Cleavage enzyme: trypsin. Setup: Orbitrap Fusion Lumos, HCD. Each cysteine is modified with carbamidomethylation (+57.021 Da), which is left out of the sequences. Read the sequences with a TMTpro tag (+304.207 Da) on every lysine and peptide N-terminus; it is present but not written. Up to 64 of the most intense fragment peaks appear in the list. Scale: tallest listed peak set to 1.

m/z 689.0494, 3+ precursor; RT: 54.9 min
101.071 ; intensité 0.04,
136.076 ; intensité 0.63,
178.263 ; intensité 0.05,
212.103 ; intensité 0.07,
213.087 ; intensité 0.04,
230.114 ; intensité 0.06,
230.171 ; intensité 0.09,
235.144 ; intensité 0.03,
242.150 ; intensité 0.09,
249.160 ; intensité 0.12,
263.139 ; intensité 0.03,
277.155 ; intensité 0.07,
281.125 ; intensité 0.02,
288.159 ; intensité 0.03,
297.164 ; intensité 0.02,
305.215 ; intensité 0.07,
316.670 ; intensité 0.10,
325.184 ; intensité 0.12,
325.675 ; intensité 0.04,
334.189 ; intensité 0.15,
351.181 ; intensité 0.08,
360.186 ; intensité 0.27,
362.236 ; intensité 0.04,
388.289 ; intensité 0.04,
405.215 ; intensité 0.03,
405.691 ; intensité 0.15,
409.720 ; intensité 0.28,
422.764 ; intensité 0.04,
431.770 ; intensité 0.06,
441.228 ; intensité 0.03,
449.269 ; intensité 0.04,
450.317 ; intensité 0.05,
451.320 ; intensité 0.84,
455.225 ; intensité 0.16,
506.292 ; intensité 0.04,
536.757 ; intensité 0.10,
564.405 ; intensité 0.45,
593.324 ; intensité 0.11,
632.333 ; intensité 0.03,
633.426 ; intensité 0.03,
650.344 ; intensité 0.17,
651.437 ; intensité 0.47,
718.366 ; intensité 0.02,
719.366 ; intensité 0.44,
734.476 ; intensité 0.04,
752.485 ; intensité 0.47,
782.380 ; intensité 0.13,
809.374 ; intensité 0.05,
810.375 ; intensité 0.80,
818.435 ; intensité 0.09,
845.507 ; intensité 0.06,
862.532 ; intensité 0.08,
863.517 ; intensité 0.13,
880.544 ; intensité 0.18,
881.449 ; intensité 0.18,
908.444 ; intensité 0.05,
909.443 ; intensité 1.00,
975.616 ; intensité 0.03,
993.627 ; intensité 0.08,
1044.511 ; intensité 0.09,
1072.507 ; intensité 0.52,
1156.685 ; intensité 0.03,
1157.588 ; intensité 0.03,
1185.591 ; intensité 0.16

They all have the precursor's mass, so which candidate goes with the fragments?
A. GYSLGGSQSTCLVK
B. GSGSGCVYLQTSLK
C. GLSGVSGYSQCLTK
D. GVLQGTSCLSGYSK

GSGSGCVYLQTSLK, candidate B. Match counts for b and y ions: 3 for A, 16 for B, 2 for C and 2 for D.

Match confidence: high
What each peak is:
y1	451.320
y2	564.405
y3	651.437
y4	752.485
y5	880.544
y6	993.627
y7	1156.685
b1	362.236
b2	449.269
b3	506.292
b4	593.324
b5	650.344
b6	810.375
b7	909.443
b8	1072.507
b9	1185.591
y3-H2O	633.426
y4-H2O	734.476
y5-H2O	862.532
y5-NH3	863.517
y5-H2O 2+	431.770
y6-H2O	975.616
b5-H2O	632.333
a6	782.380
a7	881.449
a8	1044.511
int. QT-H2O	212.103
int. QT	230.114
int. VY-CO	235.144
int. LQ	242.150
int. YL-CO	249.160
int. VY	263.139
int. YL	277.155
int. YLQ	405.215
immonium Q	101.071
immonium Y	136.076
cleaved tag	305.215